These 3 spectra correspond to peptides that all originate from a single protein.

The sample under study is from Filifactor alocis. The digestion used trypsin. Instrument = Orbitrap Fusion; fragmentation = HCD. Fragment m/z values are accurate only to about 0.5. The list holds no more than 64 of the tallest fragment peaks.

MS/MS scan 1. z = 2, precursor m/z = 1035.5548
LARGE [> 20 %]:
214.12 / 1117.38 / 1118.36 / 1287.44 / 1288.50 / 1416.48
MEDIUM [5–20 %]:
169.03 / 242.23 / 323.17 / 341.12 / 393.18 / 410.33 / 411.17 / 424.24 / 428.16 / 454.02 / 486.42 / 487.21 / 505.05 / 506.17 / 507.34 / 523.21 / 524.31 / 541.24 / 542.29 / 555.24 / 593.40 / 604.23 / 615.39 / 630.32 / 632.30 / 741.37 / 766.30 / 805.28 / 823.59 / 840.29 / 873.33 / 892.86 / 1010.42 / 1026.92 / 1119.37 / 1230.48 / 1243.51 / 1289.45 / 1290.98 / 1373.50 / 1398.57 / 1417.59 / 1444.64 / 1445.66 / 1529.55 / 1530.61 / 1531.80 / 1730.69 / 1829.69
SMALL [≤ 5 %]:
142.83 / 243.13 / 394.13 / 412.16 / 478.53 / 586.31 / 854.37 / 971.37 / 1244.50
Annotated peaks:
mz,ion
486.42,y(4)+
615.39,y(5)+ +E
873.33,y(7)+ +EE
1117.38,y(9)+ +PF
1230.48,y(10)+ +I
1287.44,y(11)+ +G
1416.48,y(12)+ +E
1529.55,y(13)+ +I
971.37,y(17)++
242.23,b(2)+ +QI
341.12,b(3)+ +V
428.16,b(4)+ +S
541.24,b(5)+ +L
840.29,b(8)+ +IEG
1398.57,y(12)-H2O+
323.17,b(3)-H2O+
410.33,b(4)-H2O+
523.21,b(5)-H2O+
766.30,b(7)-NH3+
214.12,a(2)+
1118.36,y(9)+ isotope
1288.50,y(11)+ isotope
1417.59,y(12)+ isotope
1530.61,y(13)+ isotope
What it could be:
* QIVSLIEGIPFEEEPIEK: 99%

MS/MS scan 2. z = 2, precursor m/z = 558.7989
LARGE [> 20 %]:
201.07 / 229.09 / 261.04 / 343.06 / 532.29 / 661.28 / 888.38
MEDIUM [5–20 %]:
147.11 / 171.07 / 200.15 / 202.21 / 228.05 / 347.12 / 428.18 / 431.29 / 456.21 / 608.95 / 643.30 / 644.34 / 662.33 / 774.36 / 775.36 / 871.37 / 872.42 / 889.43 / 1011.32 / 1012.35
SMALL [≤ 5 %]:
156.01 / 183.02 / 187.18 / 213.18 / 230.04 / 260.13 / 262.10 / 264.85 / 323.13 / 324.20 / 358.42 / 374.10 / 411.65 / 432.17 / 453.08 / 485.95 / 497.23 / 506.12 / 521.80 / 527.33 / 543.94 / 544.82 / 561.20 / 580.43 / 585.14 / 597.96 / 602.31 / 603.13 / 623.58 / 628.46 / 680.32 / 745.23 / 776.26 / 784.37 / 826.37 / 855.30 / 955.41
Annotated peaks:
mz,ion
147.11,y(1)+ +K
261.04,y(2)+ +N
374.10,y(3)+ +I
431.29,y(4)+ +G
532.29,y(5)+ +T
661.28,y(6)+ +E
774.36,y(7)+ +I
888.38,y(8)+ +N
229.09,b(2)+ +DI
343.06,b(3)+ +N
456.21,b(4)+ +I
643.30,y(6)-H2O+
871.37,y(8)-NH3+
201.07,a(2)+
428.18,a(4)+
432.17,y(4)+ isotope
775.36,y(7)+ isotope
889.43,y(8)+ isotope
What it could be:
* DINIETGINK: 99%

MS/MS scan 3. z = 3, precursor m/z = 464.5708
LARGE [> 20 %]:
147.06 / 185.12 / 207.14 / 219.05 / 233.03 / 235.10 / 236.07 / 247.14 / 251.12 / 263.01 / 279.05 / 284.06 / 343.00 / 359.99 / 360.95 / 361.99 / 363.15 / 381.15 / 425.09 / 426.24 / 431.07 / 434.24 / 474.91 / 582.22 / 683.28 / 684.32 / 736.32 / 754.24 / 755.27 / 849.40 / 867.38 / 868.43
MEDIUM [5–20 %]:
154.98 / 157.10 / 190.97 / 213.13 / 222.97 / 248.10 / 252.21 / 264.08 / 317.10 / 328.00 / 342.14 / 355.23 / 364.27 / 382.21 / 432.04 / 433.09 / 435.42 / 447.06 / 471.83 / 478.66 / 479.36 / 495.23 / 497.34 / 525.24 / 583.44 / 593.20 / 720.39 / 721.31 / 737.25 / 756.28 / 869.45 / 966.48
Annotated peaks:
mz,ion
147.06,y(1)+ +K
284.06,y(2)+ +H
381.15,y(3)+ +P
495.23,y(4)+ +N
582.22,y(5)+ +S
683.28,y(6)+ +T
342.14,y(6)++
754.24,y(7)+ +A
867.38,y(8)+ +L
434.24,y(8)++
966.48,y(9)+ +V
279.05,b(2)+ +YD
426.24,b(3)+ +F
525.24,b(4)+ +V
355.23,b(6)++ +LA
736.32,y(7)-H2O+
849.40,y(8)-H2O+
497.34,b(9)-H2O++
251.12,a(2)+
382.21,y(3)+ isotope
684.32,y(6)+ isotope
737.25,y(7)-H2O+ isotope
755.27,y(7)+ isotope
868.43,y(8)+ isotope
What it could be:
* YDFVLATSNPHK: 99%

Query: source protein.
Multifunctional fusion protein (rph, D6GPS1).

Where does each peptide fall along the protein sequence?
DINIETGINK (9-18), QIVSLIEGIPFEEEPIEK (235-252), YDFVLATSNPHK (274-285).

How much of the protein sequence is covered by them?
40 of 471 residues covered (8%).